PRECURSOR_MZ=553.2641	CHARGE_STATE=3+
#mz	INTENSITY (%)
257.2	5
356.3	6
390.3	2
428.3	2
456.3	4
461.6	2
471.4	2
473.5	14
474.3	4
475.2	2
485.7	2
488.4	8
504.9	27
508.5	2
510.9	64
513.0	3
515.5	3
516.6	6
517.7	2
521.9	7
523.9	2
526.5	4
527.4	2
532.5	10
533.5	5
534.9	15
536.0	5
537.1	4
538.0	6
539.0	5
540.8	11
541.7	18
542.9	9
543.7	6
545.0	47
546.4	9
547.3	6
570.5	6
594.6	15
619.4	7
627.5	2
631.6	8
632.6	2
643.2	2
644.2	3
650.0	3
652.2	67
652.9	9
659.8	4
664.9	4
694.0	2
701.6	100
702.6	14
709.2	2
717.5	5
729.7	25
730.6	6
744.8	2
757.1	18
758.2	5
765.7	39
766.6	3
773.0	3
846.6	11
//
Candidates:
1. GAQVDVGGDTTNSTAHK 0.99
Calculated mass: 1656.7703 Da | Precursor error: +0.1 ppm | Bonds covered: 7 of 16 | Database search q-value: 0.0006 | Neutral mass: 1656.770 Da
Interpreted peaks: 456.3 y4 | 545.0 y11 2+ | 594.6 y12 2+ | 652.2 y13 2+ | 701.6 y14 2+ | 765.7 y15 2+ | 510.9 y15 3+ | 257.2 b3 | 356.3 b4 | 471.4 b5 | 570.5 b6 | 627.5 b7

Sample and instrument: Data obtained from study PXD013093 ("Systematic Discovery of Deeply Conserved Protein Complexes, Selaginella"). Sample origin: Selaginella moellendorffii. Experimental condition: run type: fraction series; material: green tissue; extract: native protein extract, size exclusion chromatography; fraction: SEC fraction 20. The proteins had been digested by trypsin. Acquired on Orbitrap Fusion Lumos. Low-resolution MS/MS; allow 0.5 m/z on fragment masses.